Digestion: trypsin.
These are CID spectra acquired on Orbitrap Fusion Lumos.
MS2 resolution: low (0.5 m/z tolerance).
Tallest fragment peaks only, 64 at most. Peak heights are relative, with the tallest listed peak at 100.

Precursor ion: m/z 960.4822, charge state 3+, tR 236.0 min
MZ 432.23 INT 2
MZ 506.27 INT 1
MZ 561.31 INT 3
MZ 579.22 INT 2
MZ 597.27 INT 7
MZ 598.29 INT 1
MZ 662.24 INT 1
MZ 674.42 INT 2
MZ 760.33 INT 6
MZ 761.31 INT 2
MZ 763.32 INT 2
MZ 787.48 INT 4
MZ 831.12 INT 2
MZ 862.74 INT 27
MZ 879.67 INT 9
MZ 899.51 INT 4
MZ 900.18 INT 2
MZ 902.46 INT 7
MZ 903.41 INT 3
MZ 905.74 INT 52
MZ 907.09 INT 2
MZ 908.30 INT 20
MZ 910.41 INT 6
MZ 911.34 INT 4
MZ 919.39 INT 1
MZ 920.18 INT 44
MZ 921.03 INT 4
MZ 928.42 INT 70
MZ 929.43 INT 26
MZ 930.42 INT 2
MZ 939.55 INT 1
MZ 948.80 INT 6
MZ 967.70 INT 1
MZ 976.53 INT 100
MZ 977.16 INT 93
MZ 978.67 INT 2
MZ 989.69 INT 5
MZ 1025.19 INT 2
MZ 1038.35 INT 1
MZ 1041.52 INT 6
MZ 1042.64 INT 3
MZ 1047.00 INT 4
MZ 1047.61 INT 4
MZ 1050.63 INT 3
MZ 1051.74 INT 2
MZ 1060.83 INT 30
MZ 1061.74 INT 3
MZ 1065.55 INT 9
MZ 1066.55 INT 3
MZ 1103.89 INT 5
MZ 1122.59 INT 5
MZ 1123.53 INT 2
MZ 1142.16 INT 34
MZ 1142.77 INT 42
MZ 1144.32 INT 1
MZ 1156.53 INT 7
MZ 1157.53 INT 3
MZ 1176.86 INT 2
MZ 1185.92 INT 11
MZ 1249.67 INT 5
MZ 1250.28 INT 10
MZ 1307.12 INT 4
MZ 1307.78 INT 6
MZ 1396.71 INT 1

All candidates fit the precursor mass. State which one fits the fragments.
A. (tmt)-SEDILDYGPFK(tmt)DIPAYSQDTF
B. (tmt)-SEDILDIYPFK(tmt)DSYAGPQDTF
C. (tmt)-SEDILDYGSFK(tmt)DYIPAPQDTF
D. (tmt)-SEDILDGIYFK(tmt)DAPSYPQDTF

Candidate A, (tmt)-SEDILDYGPFK(tmt)DIPAYSQDTF. Ion matches (b and y): 26 for A, 10 for B, 15 for C and 12 for D.

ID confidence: 0.99
Fragment ions: b3 at 561.31 | y5-H2O at 579.22 | y5 at 597.27 | y5 isotope at 598.29 | b4 at 674.42 | y6 at 760.33 | y6 isotope at 761.31 | b5 at 787.48 | b11²⁺ at 862.74 | y13²⁺ at 879.67 | b6 at 902.46 | b6 isotope at 903.41 | y14²⁺ at 908.30 | y8-H2O at 910.41 | y8-H2O isotope at 911.34 | b12²⁺ at 920.18 | y8 at 928.42 | y8 isotope at 929.43 | b13²⁺ at 976.53 | y15²⁺ at 989.69 | b14²⁺ at 1025.19 | y9 at 1041.52 | y9 isotope at 1042.64 | y16²⁺ at 1047.00 | b15²⁺ at 1060.83 | b7 at 1065.55 | b7 isotope at 1066.55 | b8 at 1122.59 | b8 isotope at 1123.53 | b16²⁺ at 1142.16 | y10 at 1156.53 | y10 isotope at 1157.53 | b17²⁺ at 1185.92 | b18²⁺ at 1249.67 | b19²⁺ at 1307.12